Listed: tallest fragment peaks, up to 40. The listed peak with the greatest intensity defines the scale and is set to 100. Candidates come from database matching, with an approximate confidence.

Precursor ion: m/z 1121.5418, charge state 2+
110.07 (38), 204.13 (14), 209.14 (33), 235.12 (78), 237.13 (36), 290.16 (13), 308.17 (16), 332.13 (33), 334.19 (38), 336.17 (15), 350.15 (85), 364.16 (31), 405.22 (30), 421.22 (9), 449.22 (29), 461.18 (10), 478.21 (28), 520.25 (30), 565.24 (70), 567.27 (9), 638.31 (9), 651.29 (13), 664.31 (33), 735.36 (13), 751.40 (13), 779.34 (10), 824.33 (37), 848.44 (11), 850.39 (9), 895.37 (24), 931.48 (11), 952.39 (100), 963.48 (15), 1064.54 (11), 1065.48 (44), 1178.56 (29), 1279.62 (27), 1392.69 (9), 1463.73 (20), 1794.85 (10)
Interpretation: DPHVAMQALTLLGAC[Carbamidomethyl]VSNC[Carbamidomethyl]GK (prob. 99%)
Mods: carbamidomethylation on C15 and carbamidomethylation on C19
Chemical formula: C93H156N28O30S3
Calculated monoisotopic mass: 2241.0704 Da
Explained intensity: 90%
Bond coverage: 17 of 20
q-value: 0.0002
Neutral mass: 2241.069 Da
Order not fixed by the main ion series: D1-H3, G20-K21
Fragment assignments: [(110.07, "immonium H"), (204.13, "y2"), (209.14, "internal HV-CO"), (235.12, "internal PH"), (237.13, "internal HV"), (308.17, "internal HVA"), (332.13, "b3-H2O"), (334.19, "internal PHV"), (350.15, "b3"), (364.16, "y3"), (405.22, "internal PHVA"), (421.22, "a4"), (449.22, "b4"), (461.18, "y4-NH3"), (478.21, "y4"), (520.25, "b5"), (565.24, "y5"), (651.29, "b6"), (664.31, "y6"), (779.34, "b7"), (824.33, "y7"), (850.39, "b8"), (895.37, "y8"), (952.39, "y9"), (963.48, "b9"), (1064.54, "b10"), (1065.48, "y10"), (1178.56, "y11"), (1279.62, "y12"), (1392.69, "y13"), (1463.73, "y14")]

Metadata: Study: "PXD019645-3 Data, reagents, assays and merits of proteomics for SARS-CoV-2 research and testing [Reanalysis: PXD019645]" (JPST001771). Conditions of this sample: material: cells. For digestion, trypsin was used. The mass spectrometer used for acquisition was Orbitrap Fusion Lumos.